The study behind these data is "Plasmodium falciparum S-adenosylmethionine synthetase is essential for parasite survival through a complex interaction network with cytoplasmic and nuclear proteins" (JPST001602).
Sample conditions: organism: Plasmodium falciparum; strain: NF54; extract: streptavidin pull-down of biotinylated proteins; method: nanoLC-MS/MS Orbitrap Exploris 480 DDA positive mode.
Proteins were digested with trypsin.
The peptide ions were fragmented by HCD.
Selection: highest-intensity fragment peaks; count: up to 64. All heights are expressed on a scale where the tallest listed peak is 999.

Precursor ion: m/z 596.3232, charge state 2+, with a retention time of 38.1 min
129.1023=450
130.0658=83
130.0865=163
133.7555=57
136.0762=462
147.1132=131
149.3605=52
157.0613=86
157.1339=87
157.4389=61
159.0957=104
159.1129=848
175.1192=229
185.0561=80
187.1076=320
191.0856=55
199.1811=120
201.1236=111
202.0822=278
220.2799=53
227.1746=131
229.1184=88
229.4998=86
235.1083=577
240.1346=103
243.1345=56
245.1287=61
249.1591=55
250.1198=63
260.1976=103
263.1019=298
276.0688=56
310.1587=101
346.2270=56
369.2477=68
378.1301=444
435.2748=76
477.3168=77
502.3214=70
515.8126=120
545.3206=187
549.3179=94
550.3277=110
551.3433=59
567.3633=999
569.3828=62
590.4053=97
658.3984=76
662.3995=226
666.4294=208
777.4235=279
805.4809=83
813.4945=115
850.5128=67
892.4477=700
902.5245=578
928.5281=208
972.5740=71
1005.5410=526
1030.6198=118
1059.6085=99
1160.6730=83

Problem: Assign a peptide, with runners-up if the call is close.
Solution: SVIDDLNFLR - high, 99%

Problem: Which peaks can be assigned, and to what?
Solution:
  159.1129 a(2)
  175.1192 y(1)
  187.1076 b(2)
  435.2748 y(3)
  549.3179 y(4)
  662.3995 y(5)
  777.4235 y(6)
  892.4477 y(7)
  1005.5410 y(8)
Likely co-fragmented peptide: DFDFVPPVVR (2+), giving b(2) 263.1019, b(3) 378.1301, y(5) 567.3633, y(6) 666.4294, y(7) 813.4945, y(8) 928.5281